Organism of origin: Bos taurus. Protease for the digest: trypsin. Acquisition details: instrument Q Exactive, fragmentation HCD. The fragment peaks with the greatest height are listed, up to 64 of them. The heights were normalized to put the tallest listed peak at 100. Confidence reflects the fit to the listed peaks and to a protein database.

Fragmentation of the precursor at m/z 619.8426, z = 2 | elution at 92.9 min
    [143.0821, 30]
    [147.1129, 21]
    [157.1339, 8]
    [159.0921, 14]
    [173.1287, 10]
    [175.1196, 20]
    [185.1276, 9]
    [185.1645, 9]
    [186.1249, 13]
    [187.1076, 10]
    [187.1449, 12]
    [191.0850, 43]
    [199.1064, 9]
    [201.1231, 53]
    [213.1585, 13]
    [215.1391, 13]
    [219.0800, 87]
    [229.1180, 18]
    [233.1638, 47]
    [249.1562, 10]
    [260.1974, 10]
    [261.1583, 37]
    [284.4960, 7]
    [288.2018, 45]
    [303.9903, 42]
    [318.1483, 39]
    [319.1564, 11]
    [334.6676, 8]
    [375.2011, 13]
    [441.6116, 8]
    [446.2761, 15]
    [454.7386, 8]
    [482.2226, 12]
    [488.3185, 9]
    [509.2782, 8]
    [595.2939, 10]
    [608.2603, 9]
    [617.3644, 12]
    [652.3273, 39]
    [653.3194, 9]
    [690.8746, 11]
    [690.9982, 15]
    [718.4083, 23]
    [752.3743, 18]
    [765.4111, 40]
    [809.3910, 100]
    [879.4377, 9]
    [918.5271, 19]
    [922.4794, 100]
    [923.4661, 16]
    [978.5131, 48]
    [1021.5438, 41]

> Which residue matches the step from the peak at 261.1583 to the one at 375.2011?
The interval measures 114.0428 and matches asparagine (N), residue mass 114.0429.

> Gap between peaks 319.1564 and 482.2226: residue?
That is a gap of 163.0662, so it matches tyrosine (Y) (residue mass 163.0633).

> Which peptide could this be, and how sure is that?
{"FLNVLGIYDGK": "very strong, 99%"}

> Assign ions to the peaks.
- 147.1129: y1
- 186.1249: y2-H2O
- 187.1076: y2-NH3
- 233.1638: a2
- 261.1583: b2
- 319.1564: y3
- 375.2011: b3
- 482.2226: y4
- 652.3273: y6
- 765.4111: y7
- 978.5131: y9
Probable co-eluting peptide: SMVLGYWDIR, charge 2, m/z 620.31; its peaks: y1 175.1196, b2 219.0800, y2 288.2018, b3 318.1483, y5 752.3743, y6 809.3910, y7 922.4794, y8 1021.5438